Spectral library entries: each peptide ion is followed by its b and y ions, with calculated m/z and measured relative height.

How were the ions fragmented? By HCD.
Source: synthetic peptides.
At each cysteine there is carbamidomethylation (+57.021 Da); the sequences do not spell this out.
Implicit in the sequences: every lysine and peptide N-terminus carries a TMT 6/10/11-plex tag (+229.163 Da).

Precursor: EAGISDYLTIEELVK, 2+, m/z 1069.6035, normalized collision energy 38
359.213 / 51 <b1>
376.276 / 100 <y1>
430.250 / 28 <b2>
475.344 / 32 <y2>
487.271 / 53 <b3>
588.428 / 27 <y3>
600.355 / 31 <b4>
687.387 / 12 <b5>
717.471 / 16 <y4>
802.414 / 68 <b6>
959.597 / 9 <y6>
965.478 / 27 <b7>
1060.645 / 12 <y7>
1078.562 / 16 <b8>
1173.729 / 4 <y8>
1179.609 / 10 <b9>
1292.694 / 2 <b10>
1336.792 / 5 <y9>
1421.736 / 3 <b11>
1538.852 / 2 <y11>
1550.779 / 4 <b12>
1663.863 / 2 <b13>

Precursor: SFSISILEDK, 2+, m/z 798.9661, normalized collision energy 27
317.202 / 16 <b1>
376.276 / 100 <y1>
464.271 / 16 <b2>
491.303 / 24 <y2>
551.303 / 14 <b3>
620.345 / 15 <y3>
664.387 / 28 <b4>
733.429 / 29 <y4>
751.419 / 20 <b5>
846.513 / 19 <y5>
864.503 / 20 <b6>
933.545 / 32 <y6>
977.587 / 12 <b7>
1046.630 / 9 <y7>
1106.630 / 16 <b8>
1133.661 / 7 <y8>
1221.656 / 44 <b9>

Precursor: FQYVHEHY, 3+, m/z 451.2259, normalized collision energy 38
182.081 / 14 <y1>
293.124 / 8 <y4²⁺>
319.140 / 49 <y2>
342.659 / 1 <y5²⁺>
377.239 / 51 <b1>
448.183 / 9 <y3>
452.748 / 6 <b5²⁺>
505.297 / 100 <b2>
517.269 / 2 <b6²⁺>
585.242 / 13 <y4>
585.798 / 2 <b7²⁺>
668.361 / 42 <b3>
684.310 / 3 <y5>
767.429 / 22 <b4>
904.488 / 4 <b5>
1033.530 / 3 <b6>